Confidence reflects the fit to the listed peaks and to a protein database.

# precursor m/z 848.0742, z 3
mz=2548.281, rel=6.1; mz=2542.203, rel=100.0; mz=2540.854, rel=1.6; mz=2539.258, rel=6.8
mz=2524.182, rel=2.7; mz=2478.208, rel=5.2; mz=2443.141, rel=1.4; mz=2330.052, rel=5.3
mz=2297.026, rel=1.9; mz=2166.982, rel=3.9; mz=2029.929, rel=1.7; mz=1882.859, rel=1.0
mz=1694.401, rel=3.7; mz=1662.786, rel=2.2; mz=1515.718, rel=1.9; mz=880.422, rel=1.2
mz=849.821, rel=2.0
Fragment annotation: y8 880.422; b13 1515.718; b14 1662.786; y17 1882.859; y18 2029.929; y19 2166.982; b20 2297.026; y20 2330.052; y21 2443.141; prec 2542.203
Likeliest peptide: VLYHFNLSTSTHDFPAM(ox)FGDVK (probable)
Modifications: oxidation on M17
Cleavages seen: 8 of 21
Protein's organism: Mus musculus
Measured neutral mass: 2541.201 Da
Specificity: one end was not made by the enzyme
Residues the ladder does not order: N6-D13, P15-D20, V21-K22

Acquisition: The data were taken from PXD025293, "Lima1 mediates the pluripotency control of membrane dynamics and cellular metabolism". The specimen is from Mus musculus. Experimental condition: treatment: proximity-dependent biotinylation of Lima1 interactors; extract: anti-biotin antibody enrichment of biotinylated peptides. Enzyme used for proteolysis: trypsin. Source instrument: timsTOF Pro. Fragments with a clear isotope pattern were recalculated as singly charged ions.